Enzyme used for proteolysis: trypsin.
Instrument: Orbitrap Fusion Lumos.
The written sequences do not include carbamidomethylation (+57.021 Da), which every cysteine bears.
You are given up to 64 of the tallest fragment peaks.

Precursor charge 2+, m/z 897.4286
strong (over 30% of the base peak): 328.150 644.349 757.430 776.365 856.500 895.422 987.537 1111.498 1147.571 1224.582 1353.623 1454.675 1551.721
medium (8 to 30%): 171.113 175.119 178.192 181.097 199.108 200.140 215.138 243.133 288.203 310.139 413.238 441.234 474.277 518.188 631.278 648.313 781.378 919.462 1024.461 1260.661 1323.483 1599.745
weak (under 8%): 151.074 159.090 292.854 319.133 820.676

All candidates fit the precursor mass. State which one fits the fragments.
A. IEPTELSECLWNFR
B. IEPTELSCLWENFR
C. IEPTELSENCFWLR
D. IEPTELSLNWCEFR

C, namely IEPTELSENCFWLR. Count the b and y ions that match: 11 for A, 10 for B, 14 for C and 10 for D.

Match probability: 99%
Peak labels: 175.119 y1 | 288.203 y2 | 474.277 y3 | 781.378 y5 | 895.422 y6 | 1024.461 y7 | 1111.498 y8 | 1224.582 y9 | 1353.623 y10 | 1454.675 y11 | 1551.721 y12 | 776.365 y12++ | 243.133 b2 | 441.234 b4 | 215.138 a2 | 413.238 a4 | 171.113 internal PT-CO | 181.097 internal PT-H2O | 199.108 internal PT | 310.139 internal EPT-H2O | 328.150 internal EPT | 159.090 immonium W
Likely interfering peptide: FDTGNLCMVIGGANLGR (2+, m/z 897.93): 644.349 y7 | 757.430 y8 | 856.500 y9 | 987.537 y10 | 1147.571 y11 | 1260.661 y12